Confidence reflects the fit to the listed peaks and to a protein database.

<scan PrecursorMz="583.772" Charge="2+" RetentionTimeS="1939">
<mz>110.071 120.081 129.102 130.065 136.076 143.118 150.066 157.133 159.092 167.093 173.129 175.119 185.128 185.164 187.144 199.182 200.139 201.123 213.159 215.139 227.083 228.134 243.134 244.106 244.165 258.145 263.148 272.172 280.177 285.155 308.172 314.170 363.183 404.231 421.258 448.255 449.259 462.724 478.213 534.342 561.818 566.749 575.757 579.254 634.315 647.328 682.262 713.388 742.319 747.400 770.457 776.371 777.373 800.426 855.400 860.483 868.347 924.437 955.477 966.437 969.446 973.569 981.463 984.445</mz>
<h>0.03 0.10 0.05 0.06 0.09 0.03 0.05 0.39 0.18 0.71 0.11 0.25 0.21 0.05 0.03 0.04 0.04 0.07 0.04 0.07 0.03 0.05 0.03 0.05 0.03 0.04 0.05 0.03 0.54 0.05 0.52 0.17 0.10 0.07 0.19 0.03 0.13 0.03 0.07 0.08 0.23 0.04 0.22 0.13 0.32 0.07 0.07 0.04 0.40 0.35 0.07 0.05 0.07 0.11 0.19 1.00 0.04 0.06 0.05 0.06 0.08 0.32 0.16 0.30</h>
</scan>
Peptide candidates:
1) WGFETFSHR [90%]
Modifications: none; Chemical formula: C55H71N15O14; Theoretical neutral mass: 1165.5305 Da; Intensity explained: 9%; Bonds covered: 4 of 8
Fragment annotation: 175.12 (y1), 647.33 (y5), 776.37 (y6), 244.11 (b2), 363.18 (a3), 110.07 (imm. H), 120.08 (imm. F), 159.09 (imm. W)

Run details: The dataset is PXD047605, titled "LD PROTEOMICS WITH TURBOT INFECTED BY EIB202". The sample is from Scophthalmus maximus. Proteolysis was carried out with trypsin. Precursors were fragmented using HCD; instrument: Q Exactive HF.